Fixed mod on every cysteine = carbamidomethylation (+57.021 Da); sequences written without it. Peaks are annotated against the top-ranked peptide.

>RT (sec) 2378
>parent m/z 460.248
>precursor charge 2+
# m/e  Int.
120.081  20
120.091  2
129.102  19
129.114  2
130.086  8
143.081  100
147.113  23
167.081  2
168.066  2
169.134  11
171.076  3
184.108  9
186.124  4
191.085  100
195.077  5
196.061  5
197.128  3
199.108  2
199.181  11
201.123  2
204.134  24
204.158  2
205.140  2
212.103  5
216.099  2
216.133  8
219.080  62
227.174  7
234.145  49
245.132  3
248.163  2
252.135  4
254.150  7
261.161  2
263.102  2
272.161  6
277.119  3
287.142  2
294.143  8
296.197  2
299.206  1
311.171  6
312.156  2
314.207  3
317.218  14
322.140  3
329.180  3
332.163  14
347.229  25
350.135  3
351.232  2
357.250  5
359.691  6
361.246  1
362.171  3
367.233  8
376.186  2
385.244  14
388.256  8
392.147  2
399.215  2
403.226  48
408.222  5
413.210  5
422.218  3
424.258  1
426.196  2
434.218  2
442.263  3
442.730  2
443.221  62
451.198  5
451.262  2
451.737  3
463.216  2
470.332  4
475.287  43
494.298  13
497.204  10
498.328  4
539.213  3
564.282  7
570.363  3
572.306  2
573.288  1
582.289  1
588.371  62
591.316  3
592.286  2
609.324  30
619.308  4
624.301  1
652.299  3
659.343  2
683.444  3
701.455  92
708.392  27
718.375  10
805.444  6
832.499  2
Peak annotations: 147.113 y1 | 234.145 y2 | 347.229 y3 | 494.298 y4 | 609.324 y5 | 708.392 y6 | 805.444 y7 | 403.226 y7 2+ | 212.103 b2 | 311.171 b3 | 426.196 b4 | 129.102 y1-H2O | 130.086 y1-NH3 | 216.133 y2-H2O | 591.316 y5-H2O | 195.077 b2-NH3 | 294.143 b3-NH3 | 184.108 a2 | 451.737 p-NH3 2+ | 312.156 PVD internal | 362.171 VDF internal | 376.186 DFL internal | 463.216 DFLS internal | 572.306 PVDFL internal | 659.343 PVDFLS internal | 120.081 Imm-F
Peptide call: NPVDFLSK (very high)
Bonds covered: 7 of 7
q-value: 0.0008
Protein: pre-rRNA 2'-O-ribose RNA methyltransferase FTSJ3 (FTSJ3, Q8IY81)
Taxon: Homo sapiens
Residues whose order the peaks leave open: none

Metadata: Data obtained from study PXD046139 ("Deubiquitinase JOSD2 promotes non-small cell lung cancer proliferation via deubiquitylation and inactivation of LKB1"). Sample: Homo sapiens. Recorded for this sample: material: cell lysate affinity pull-down. enzyme=trypsin. Peptides were fragmented with HCD and the spectra were recorded on Q Exactive Plus.